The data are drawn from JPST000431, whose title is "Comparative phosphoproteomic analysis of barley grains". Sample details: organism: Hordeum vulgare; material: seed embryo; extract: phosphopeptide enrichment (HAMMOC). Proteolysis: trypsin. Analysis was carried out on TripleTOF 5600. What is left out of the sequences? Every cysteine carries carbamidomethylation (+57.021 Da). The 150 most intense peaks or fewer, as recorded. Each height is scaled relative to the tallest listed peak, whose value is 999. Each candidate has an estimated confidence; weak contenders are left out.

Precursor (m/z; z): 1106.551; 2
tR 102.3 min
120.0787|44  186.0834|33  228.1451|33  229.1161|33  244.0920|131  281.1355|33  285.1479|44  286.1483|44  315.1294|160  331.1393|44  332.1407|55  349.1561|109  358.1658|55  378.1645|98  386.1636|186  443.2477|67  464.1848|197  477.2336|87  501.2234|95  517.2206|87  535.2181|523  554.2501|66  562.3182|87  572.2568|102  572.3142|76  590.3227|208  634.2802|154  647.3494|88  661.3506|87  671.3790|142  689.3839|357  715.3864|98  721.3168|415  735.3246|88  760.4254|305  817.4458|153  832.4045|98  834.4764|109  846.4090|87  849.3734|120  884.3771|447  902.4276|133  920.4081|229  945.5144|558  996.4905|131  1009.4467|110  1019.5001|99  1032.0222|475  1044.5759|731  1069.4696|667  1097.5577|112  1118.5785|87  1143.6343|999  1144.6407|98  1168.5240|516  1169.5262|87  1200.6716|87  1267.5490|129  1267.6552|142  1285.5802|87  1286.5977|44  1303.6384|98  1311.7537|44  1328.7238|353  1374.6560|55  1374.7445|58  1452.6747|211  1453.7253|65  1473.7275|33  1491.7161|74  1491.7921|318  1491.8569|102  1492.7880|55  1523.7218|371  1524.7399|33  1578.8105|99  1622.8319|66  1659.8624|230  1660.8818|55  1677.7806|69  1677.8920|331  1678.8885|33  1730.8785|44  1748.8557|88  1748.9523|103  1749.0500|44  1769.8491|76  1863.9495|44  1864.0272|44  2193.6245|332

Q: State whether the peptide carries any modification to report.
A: Nope.

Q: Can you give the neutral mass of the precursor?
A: 2211.087 Da, the result of (m/z minus 1.00728) times 2.

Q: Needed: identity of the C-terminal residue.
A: M (methionine).

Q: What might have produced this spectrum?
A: IVTEFVAGQVVGQYSVADQAM (confident)

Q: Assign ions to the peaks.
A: 120.08 -> imm. F; 244.09 -> DQ internal; 315.13 -> ADQ internal; 349.16 -> y3; 378.16 -> TEF internal; 443.25 -> b4; 464.18 -> y4; 477.23 -> VTEF internal; 535.22 -> y5; 572.31 -> b5-H2O; 590.32 -> b5; 634.28 -> y6; 671.38 -> b6-H2O; 689.38 -> b6; 721.32 -> y7; 760.43 -> b7; 817.45 -> b8; 884.38 -> y8; 945.51 -> b9; 1044.58 -> b10; 1069.47 -> y10; 1097.56 -> prec-H2O++; 1143.63 -> b11; 1144.64 -> b11 13C; 1168.52 -> y11; 1169.53 -> y11 13C; 1200.67 -> b12; 1328.72 -> b13; 1452.67 -> y14; 1491.79 -> b14; 1492.79 -> b14 13C; 1523.72 -> y15; 1578.81 -> b15; 1659.86 -> b16-H2O; 1677.89 -> b16; 1678.89 -> b16 13C; 1730.88 -> b17-H2O; 1748.95 -> b17; 1769.85 -> y17; 1863.95 -> b18

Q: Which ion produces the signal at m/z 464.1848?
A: m/z 464.1848 corresponds to y4, i.e. the last 4 residues (DQAM), charge 1+.

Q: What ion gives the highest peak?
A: That's b11 at m/z 1143.6343, in other words the first 11 residues (IVTEFVAGQVV), charge 1+.

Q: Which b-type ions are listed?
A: b4, b5, b6, b7, b8, b9, b10, b11, b12, b13, b14, b15, b16, b17 and b18.